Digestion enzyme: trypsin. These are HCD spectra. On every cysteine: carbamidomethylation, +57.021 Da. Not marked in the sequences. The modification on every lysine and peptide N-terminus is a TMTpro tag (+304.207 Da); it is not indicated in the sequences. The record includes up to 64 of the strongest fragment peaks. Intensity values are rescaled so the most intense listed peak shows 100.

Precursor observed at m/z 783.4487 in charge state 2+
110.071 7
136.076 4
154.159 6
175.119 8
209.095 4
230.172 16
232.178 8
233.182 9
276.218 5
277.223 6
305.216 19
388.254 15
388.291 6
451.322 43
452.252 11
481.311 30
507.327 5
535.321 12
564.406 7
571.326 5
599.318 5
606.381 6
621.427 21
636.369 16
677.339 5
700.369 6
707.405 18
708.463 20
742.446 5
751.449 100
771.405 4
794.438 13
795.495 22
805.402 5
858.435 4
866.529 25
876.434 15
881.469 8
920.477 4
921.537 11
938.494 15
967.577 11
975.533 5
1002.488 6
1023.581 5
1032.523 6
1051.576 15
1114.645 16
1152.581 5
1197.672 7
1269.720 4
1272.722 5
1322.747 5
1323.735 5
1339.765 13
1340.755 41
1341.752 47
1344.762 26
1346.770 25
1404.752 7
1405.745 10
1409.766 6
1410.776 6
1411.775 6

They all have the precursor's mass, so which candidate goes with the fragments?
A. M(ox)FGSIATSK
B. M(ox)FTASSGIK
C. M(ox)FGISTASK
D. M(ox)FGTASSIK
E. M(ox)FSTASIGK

Answer: B, M(ox)FTASSGIK.

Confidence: high
Peaks accounted for:
751.449	p-CH4SO(2+)
451.322	y1
866.529	y6
795.495	y5
621.427	y3
708.463	y4
305.216	tag ion
707.405	b4-CH4SO
636.369	b3-CH4SO
1114.645	y8
1051.576	b8-CH4SO
938.494	b7-CH4SO
794.438	b5-CH4SO
535.321	b2-CH4SO
452.252	b1
967.577	y7
881.469	b6-CH4SO
564.406	y2
1002.488	b7
700.369	b3
571.326	a2
599.318	b2
858.435	b5
771.405	b4